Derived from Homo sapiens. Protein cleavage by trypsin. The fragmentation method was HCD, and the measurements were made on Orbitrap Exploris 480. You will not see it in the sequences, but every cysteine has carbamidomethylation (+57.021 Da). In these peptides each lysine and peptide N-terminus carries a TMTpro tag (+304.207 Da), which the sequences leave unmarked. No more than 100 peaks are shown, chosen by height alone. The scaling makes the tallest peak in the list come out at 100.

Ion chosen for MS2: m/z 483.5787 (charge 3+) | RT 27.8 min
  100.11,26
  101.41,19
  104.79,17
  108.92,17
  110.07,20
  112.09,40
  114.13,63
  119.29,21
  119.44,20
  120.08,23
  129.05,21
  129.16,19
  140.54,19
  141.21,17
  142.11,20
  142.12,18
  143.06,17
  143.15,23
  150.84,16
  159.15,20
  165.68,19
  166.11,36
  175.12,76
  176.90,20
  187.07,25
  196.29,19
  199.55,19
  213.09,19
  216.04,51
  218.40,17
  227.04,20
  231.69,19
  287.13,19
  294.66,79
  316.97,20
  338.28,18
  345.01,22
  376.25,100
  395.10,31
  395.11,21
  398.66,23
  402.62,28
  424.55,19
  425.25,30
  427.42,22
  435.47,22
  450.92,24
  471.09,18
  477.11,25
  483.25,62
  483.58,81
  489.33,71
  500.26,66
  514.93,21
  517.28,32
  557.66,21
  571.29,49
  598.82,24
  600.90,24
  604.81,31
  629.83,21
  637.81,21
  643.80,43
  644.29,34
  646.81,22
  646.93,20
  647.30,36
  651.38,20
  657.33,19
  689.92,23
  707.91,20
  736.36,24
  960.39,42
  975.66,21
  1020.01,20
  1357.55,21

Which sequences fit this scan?
1. ALY(ph)EAGERR - 0.99

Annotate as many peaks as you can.
175.12 [y1], 166.11 [y2^2], 517.28 [y4], 294.66 [y5^2], 960.39 [y7], 376.25 [b1], 489.33 [b2], 637.81 [b8^2], 500.26 [y4-17], 571.29 [y5-17], 450.92 [precursor-98^3], 483.58 [precursor^3], 112.09 [immonium R-17], 216.04 [immonium Y(ph)]

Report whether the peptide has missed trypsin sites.
Missed sites: 1, after R8.

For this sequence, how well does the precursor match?
The computed m/z is 483.5788; the error is therefore -0.2 ppm.

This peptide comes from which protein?
Annexin A1 (ANXA1, P04083), residues 205 to 213.